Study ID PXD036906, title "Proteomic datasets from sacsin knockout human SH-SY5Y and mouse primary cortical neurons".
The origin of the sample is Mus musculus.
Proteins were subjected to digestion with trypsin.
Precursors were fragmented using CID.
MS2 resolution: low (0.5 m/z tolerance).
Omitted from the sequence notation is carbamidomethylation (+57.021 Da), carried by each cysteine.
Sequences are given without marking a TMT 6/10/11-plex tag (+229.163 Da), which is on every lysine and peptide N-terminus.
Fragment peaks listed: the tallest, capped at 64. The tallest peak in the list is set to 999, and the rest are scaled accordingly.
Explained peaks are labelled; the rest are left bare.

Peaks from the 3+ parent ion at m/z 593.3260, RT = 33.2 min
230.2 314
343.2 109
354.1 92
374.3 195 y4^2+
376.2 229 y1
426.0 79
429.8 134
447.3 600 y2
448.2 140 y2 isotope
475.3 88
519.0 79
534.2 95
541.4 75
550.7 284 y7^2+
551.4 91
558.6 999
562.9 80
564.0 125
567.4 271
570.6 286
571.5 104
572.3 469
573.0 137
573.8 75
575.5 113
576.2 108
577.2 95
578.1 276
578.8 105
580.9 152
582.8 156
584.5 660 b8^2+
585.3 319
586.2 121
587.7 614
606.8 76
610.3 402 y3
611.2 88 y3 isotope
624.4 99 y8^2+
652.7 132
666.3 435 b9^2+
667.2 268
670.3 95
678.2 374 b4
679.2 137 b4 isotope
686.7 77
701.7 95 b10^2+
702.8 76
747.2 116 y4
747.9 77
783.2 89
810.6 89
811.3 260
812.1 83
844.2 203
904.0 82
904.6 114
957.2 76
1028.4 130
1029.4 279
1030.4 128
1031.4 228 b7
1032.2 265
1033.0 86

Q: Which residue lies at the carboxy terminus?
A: K (lysine).

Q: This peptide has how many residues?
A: 11 amino acid residues.

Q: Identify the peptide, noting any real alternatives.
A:
1. AETFPQQHYAK (confidence 99%)

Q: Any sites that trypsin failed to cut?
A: No, none.

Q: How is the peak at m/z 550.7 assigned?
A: m/z 550.7, ion y7^2+, the last 7 residues (PQQHYAK), charge 2+.